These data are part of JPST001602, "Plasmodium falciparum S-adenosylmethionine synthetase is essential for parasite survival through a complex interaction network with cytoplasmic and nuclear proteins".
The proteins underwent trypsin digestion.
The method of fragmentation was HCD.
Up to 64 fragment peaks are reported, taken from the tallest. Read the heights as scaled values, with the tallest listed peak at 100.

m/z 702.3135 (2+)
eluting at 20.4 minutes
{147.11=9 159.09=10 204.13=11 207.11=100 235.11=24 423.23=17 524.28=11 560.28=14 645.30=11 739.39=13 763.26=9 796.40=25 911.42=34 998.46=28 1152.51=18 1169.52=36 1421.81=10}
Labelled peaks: y3 at 423.23 | y4 at 524.28 | y6 at 739.39 | y7 at 796.40 | y8 at 911.42 | y9 at 998.46 | y11 at 1169.52 | b2 at 235.11 | y11-17 at 1152.51 | a2 at 207.11
Sequences that fit: {"SFGNSN[Deamidated]GNTTFTR": "almost certain"}
Mods: deamidation on N6
Chemical formula: C58H86N18O23
Calculated mass: 1402.6113 Da
Error: +0.8 ppm
Explained intensity: 80%
Cleavages seen: 7 of 12
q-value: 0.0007